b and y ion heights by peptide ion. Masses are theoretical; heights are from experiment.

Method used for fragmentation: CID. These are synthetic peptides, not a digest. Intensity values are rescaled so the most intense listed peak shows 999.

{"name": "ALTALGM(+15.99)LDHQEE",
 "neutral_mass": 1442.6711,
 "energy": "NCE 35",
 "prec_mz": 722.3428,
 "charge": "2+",
 "peaks": [[277.103, 68, "y2+"], [286.176, 45, "b3+"], [357.213, 114, "b4+"], [405.162, 23, "y3+"], [459.187, 68, "y7++"], [470.297, 114, "b5+"], [487.698, 45, "y8++"], [520.266, 23, "b10++"], [527.319, 68, "b6+"], [542.221, 182, "y4+"], [544.240, 91, "y9++"], [579.758, 45, "y10++"], [584.295, 114, "b11++"], [630.282, 295, "y11++"], [648.816, 999, "b12++"], [657.247, 363, "y5+"], [674.354, 114, "b7+"], [686.824, 91, "y12++"], [770.332, 114, "y6+"], [787.438, 91, "b8+"], [902.465, 568, "b9+"], [917.367, 91, "y7+"], [974.388, 409, "y8+"], [1039.524, 91, "b10+"], [1087.472, 136, "y9+"], [1158.510, 68, "y10+"], [1167.583, 91, "b11+"], [1259.557, 23, "y11+"], [1296.625, 68, "b12+"]]}

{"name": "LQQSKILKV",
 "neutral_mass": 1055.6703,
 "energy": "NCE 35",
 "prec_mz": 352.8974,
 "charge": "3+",
 "peaks": [[118.086, 57, "y1+"], [236.678, 103, "y4++"], [242.150, 264, "b2+"], [246.181, 80, "y2+"], [293.171, 57, "b5++"], [300.726, 34, "y5++"], [344.242, 758, "y6++"], [359.265, 69, "y3+"], [408.271, 574, "y7++"], [457.241, 34, "b4+"], [470.303, 57, "b8++"], [472.349, 999, "y4+"], [585.336, 46, "b5+"], [698.420, 23, "b6+"], [811.504, 23, "b7+"]]}

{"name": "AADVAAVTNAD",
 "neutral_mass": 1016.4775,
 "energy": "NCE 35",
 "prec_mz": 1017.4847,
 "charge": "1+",
 "peaks": [[357.177, 20, "b4+"], [420.173, 10, "y4+"], [428.214, 40, "b5+"], [499.251, 150, "b6+"], [519.241, 40, "y5+"], [590.278, 60, "y6+"], [598.320, 440, "b7+"], [661.315, 50, "y7+"], [699.367, 160, "b8+"], [760.384, 20, "y8+"], [813.410, 230, "b9+"], [875.411, 10, "y9+"], [884.447, 999, "b10+"]]}

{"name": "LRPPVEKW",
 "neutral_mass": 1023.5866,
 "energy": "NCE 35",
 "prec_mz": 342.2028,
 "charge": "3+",
 "peaks": [[205.097, 90, "y1+"], [231.621, 20, "y3++"], [232.653, 529, "b4++"], [270.192, 280, "b2+"], [282.187, 250, "b5++"], [329.682, 50, "y5++"], [333.192, 330, "y2+"], [367.245, 200, "b3+"], [378.208, 370, "y6++"], [410.756, 30, "b7++"], [456.259, 240, "y7++"], [462.235, 999, "y3+"], [464.298, 60, "b4+"], [561.303, 120, "y4+"], [563.366, 30, "b5+"]]}

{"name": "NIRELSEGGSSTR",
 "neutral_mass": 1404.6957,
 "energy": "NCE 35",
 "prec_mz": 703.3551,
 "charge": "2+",
 "peaks": [[228.134, 34, "b2+"], [276.167, 69, "y2+"], [363.199, 34, "y3+"], [384.235, 138, "b3+"], [450.231, 69, "y4+"], [478.743, 69, "b9++"], [507.252, 103, "y5+"], [511.741, 34, "y10++"], [513.278, 172, "b4+"], [564.274, 999, "y6+"], [565.775, 138, "b11++"], [589.792, 207, "y11++"], [626.362, 172, "b5+"], [646.334, 172, "y12++"], [693.316, 310, "y7+"], [713.394, 103, "b6+"], [780.348, 482, "y8+"], [842.437, 861, "b7+"], [893.432, 413, "y9+"], [899.458, 69, "b8+"], [956.480, 138, "b9+"], [1022.475, 620, "y10+"], [1043.512, 172, "b10+"], [1130.544, 138, "b11+"], [1231.591, 207, "b12+"]]}

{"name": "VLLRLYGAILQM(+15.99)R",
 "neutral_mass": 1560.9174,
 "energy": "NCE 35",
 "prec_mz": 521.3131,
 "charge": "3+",
 "peaks": [[175.119, 10, "y1+"], [213.160, 60, "b2+"], [225.610, 20, "y3++"], [282.152, 190, "y4++"], [322.154, 130, "y2+"], [338.694, 220, "y5++"], [374.213, 40, "y6++"], [379.750, 40, "b6++"], [402.723, 60, "y7++"], [408.261, 20, "b7++"], [443.779, 320, "b8++"], [450.213, 769, "y3+"], [484.255, 20, "y8++"], [500.321, 999, "b9++"], [556.863, 470, "b10++"], [563.297, 869, "y4+"], [595.429, 20, "b5+"], [618.848, 30, "y10++"], [620.892, 140, "b11++"], [675.390, 589, "y11++"], [676.381, 260, "y5+"], [694.410, 50, "b12++"], [731.932, 70, "y12++"], [747.418, 20, "y6+"], [758.492, 50, "b6+"], [804.440, 50, "y7+"], [815.514, 30, "b7+"], [886.551, 400, "b8+"], [999.635, 250, "b9+"], [1112.719, 20, "b10+"]]}

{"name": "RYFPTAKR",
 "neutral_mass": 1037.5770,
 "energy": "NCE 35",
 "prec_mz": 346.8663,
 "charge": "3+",
 "peaks": [[175.119, 290, "y1+"], [187.629, 60, "y3++"], [234.124, 20, "b3++"], [282.650, 70, "b4++"], [286.679, 380, "y5++"], [303.214, 320, "y2+"], [320.172, 340, "b2+"], [333.174, 110, "b5++"], [360.214, 50, "y6++"], [368.692, 10, "b6++"], [374.251, 709, "y3+"], [432.740, 50, "b7++"], [441.745, 100, "y7++"], [467.240, 999, "b3+"], [475.299, 440, "y4+"], [572.352, 160, "y5+"], [665.341, 40, "b5+"], [719.420, 20, "y6+"], [736.378, 10, "b6+"]]}

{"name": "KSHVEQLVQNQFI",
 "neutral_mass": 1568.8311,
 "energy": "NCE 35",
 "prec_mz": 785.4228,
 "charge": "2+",
 "peaks": [[279.170, 10, "y2+"], [353.193, 20, "b3+"], [407.229, 20, "y3+"], [452.262, 40, "b4+"], [521.272, 30, "y4+"], [525.291, 20, "b9++"], [581.304, 50, "b5+"], [582.312, 70, "b10++"], [646.341, 450, "b11++"], [649.330, 100, "y5+"], [709.363, 60, "b6+"], [719.875, 999, "b12++"], [721.375, 30, "y12++"], [748.399, 60, "y6+"], [822.447, 140, "b7+"], [861.483, 20, "y7+"], [921.515, 340, "b8+"], [989.541, 30, "y8+"], [1049.574, 180, "b9+"], [1118.584, 30, "y9+"], [1163.617, 70, "b10+"], [1291.675, 40, "b11+"], [1354.711, 20, "y11+"], [1441.743, 10, "y12+"]]}

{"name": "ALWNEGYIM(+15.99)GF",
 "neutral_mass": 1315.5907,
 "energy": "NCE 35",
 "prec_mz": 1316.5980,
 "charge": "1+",
 "peaks": [[370.143, 33, "y3+"], [483.227, 166, "y4+"], [485.251, 33, "b4+"], [614.293, 200, "b5+"], [646.291, 117, "y5+"], [671.315, 83, "b6+"], [703.312, 300, "y6+"], [832.355, 316, "y7+"], [834.378, 516, "b7+"], [946.398, 533, "y8+"], [947.462, 999, "b8+"], [1094.498, 866, "b9+"], [1132.477, 899, "y9+"], [1151.519, 466, "b10+"]]}

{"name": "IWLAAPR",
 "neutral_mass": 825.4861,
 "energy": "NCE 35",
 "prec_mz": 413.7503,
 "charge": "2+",
 "peaks": [[175.119, 30, "y1+"], [272.172, 190, "y2+"], [300.171, 769, "b2+"], [343.209, 100, "y3+"], [357.208, 40, "y6++"], [484.292, 50, "b4+"], [527.330, 999, "y5+"], [555.329, 30, "b5+"], [713.409, 40, "y6+"]]}

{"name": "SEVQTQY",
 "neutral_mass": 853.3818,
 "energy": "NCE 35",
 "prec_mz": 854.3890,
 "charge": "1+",
 "peaks": [[310.140, 40, "y2+"], [316.150, 70, "b3+"], [411.187, 180, "y3+"], [444.209, 160, "b4+"], [539.246, 210, "y4+"], [545.257, 480, "b5+"], [638.314, 440, "y5+"], [673.315, 999, "b6+"]]}